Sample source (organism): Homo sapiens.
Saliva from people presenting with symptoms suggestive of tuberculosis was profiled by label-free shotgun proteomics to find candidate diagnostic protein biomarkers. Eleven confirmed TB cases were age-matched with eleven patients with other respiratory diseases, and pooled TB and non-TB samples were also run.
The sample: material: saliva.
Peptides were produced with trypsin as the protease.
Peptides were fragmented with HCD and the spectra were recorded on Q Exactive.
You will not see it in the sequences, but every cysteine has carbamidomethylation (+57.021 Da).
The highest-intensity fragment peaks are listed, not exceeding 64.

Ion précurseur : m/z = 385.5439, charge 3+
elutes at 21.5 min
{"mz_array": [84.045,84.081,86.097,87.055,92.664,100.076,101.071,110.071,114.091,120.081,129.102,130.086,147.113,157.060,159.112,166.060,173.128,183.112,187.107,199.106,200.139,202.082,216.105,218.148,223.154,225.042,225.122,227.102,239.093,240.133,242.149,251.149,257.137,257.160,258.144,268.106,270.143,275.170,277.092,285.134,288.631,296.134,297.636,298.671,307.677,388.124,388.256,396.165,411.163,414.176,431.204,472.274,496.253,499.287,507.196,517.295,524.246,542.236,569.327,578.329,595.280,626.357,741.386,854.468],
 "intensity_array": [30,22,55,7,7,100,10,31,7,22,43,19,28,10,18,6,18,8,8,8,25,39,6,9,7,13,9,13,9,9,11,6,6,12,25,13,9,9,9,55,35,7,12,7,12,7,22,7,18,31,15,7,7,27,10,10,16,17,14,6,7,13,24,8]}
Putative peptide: VSNIDGTHIAK
Assignment confidence: fairly confident, 95%
Error: +0.6 ppm | Share of listed intensity explained: 31% | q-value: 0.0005 | Protein match: Glucose-6-phosphate isomerase (GPI, P06744) | Neutral mass: 1153.610 Da | Specificity: one end was not made by the enzyme | Order not shown by the fragments: V1-S2, G6-I9
Matched peaks: 86.097 [imm L/I], 129.102 [y1-H2O+], 110.071 [imm H], 147.113 [y1+], 200.139 [y2-H2O+], 741.386 [y7+], 84.081 [imm K-NH3], 130.086 [y1-NH3+], 159.112 [a2+], 411.163 [internal-DGTH], 626.357 [y6+], 218.148 [y2+], 187.107 [b2+], 854.468 [y8+], 296.134 [internal-GTH], 87.055 [imm N]